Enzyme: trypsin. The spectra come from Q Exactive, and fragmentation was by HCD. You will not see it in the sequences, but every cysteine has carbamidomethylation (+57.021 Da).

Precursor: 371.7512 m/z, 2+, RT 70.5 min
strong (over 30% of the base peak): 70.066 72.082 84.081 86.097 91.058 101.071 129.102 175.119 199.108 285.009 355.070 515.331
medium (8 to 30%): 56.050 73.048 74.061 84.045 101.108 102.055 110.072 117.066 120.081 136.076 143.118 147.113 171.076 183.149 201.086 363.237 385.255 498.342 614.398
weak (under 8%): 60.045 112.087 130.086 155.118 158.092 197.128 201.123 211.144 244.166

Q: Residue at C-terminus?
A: Arginine, written R.

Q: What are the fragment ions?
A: y1 +R = 175.119, y5 = 515.331, y6 +V = 614.398, y1-NH3 = 158.092, b2-NH3 = 211.144, a1 = 101.108, parent-NH3++ = 363.237, immonium V = 72.082, immonium K-NH3 = 84.081, immonium L/I = 86.097, immonium R-NH3 = 112.087

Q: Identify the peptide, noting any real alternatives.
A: KVGLLGR
Match confidence: 95%

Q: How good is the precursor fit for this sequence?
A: Computed m/z 371.7503, giving +2.3 ppm error.

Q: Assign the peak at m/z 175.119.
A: m/z 175.119 is identified as y1, representing the last residue (R), charge 1+.